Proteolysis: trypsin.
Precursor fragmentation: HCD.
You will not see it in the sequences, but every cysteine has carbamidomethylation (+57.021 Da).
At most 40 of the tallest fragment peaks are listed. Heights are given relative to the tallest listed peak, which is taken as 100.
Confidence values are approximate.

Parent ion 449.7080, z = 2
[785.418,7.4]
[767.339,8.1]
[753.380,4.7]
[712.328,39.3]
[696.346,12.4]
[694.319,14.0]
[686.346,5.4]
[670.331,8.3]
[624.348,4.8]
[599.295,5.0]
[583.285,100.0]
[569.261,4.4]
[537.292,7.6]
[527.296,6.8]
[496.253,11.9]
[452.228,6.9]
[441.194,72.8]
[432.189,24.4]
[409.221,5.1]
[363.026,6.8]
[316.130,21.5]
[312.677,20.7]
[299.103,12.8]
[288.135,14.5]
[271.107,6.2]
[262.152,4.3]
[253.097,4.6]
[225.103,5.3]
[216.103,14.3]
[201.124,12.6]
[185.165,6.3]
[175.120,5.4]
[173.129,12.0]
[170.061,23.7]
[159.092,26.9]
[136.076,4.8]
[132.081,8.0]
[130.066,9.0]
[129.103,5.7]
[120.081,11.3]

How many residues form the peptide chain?
7 residues.

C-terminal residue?
Arginine (R).

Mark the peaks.
583.285 (y5) | 441.194 (precursor-NH3^2+) | 712.328 (y6) | 159.092 (Imm-W) | 316.130 (b2) | 288.135 (a2) | 694.319 (y6-H2O) | 496.253 (y4) | 120.081 (Imm-F) | 175.120 (y1) | 409.221 (y3) | 262.152 (y2)

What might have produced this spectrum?
WESSFSR
How sure: 0.99

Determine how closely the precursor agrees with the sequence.
Referenced to the computed m/z of 449.7063, the error is +3.7 ppm.